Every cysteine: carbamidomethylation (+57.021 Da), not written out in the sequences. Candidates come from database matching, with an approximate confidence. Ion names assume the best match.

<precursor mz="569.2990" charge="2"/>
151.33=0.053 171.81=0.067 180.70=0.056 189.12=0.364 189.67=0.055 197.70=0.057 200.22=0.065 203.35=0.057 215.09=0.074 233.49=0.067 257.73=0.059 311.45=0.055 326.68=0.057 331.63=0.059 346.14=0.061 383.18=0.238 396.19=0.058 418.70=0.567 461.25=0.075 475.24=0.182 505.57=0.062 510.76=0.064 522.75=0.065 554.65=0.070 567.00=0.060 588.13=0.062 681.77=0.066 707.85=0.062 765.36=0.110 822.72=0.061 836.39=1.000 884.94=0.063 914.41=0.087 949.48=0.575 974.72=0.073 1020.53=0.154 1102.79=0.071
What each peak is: {"836.39": "b7", "949.48": "b8", "418.70": "b7^2+", "189.12": "y2", "383.18": "b6^2+", "475.24": "b8^2+", "1020.53": "b9", "765.36": "b6", "510.76": "b9^2+"}
ID: AHEK[Succinyl]AQALAV - 40%
Precursor neutral mass: 1136.583 Da

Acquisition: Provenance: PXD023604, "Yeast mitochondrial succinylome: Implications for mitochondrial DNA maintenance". The sample material stems from Saccharomyces cerevisiae. Recorded for this sample: material: mitochondria (mitoplasts); genotype: wild type; extract: anti-succinyllysine enrichment. Cleaved with trypsin. Fragmentation by HCD; spectra measured on LTQ Orbitrap Elite.